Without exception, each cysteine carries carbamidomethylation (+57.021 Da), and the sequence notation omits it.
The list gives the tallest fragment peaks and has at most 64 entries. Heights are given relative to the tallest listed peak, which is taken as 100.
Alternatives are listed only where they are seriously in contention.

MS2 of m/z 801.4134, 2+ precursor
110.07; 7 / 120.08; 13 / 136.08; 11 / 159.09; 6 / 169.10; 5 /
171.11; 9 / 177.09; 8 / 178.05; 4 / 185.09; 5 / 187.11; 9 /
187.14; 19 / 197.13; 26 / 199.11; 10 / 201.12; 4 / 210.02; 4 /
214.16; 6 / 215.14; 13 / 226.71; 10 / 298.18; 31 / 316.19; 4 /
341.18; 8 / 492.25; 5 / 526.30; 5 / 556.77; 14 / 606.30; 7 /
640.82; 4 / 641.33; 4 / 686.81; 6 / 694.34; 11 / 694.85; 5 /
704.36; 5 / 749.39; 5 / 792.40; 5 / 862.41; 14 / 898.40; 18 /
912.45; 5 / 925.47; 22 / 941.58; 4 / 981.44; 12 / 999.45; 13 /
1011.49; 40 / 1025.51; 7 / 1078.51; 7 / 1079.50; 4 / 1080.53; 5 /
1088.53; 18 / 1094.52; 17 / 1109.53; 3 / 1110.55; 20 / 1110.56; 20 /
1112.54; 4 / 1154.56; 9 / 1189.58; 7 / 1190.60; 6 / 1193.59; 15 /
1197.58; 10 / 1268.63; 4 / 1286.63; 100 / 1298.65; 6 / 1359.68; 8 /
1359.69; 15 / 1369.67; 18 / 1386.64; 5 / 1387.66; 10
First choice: LTTPTYGDLNHLVSA
ID confidence: 0.99
PTMs: none
Elemental formula: C71H112N18O24
Theoretical neutral mass: 1600.8097 Da
Mass error: +1.6 ppm
Intensity explained: 47%
Backbone bonds with an ion: 7 of 14
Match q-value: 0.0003
Neutral mass: 1600.812 Da
Marked peaks: y12 = 1286.63; b3-H2O = 298.18; b2-H2O = 197.13; y9 = 925.47; a2 = 187.14; y10 = 1088.53; y13-H2O = 1369.67; b2 = 215.14; y13^2 = 694.34; Y immonium = 136.08; internal TP = 199.11; internal VS = 187.11; internal TP-CO = 171.11; y2 = 177.09; H immonium = 110.07; y11 = 1189.58; p-H2O^2 = 792.40; internal VS-H2O = 169.10; y5 = 526.30; b3 = 316.19; y12-H2O = 1268.63

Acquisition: Biological source: Homo sapiens. Sample details: material: cell lysate immunoprecipitate; genotype: USP20-Flag overexpression; treatment: anti-Flag (USP20-Flag) pull-down. The proteins had been digested by trypsin. Spectra from Orbitrap Exploris 480. The peak lists were processed by MaxQuant, which moves fragments of known charge to their 1+ m/z.